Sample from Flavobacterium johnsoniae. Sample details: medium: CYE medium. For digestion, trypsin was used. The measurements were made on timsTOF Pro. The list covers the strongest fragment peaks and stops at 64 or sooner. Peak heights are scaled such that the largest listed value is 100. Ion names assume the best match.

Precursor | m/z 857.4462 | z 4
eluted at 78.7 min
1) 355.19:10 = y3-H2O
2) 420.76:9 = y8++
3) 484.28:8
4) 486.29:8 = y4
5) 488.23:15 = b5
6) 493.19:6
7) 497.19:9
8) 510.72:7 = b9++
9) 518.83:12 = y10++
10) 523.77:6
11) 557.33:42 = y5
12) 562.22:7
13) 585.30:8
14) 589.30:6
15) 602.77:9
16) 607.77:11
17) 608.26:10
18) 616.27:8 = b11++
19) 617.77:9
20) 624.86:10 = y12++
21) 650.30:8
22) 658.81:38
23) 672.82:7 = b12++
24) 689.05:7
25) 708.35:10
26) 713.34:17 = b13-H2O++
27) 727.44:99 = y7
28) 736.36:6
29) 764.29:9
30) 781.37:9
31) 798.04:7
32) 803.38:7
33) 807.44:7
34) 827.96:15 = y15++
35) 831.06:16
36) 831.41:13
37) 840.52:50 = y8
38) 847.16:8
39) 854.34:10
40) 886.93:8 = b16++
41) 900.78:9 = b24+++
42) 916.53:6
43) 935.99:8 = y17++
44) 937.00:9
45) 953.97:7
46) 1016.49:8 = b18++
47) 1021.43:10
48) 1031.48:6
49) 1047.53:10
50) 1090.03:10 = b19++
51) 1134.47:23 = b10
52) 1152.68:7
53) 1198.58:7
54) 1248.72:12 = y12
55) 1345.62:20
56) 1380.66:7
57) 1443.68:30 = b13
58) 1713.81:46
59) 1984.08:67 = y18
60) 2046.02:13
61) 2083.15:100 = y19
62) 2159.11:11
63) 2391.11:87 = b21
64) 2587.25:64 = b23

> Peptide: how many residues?
31 residues long.

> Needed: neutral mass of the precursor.
3425.756 Da, the result of (m/z minus 1.00728) times 4.

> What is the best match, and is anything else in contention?
TGDTLC[+57.0215]DEKNPIVLESMKFPDPVIGIAIEPK
Probability correct: 99%

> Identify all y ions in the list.
y4, y5, y7, y8, y10, y12, y15, y17, y18 and y19.

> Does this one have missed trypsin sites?
Yes: after K9 and K18 (2 in all).

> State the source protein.
Elongation factor G (fusA, A0A1M5L9A9), residues 404 to 434.

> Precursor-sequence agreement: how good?
Expected m/z 857.4438; deviation +2.8 ppm.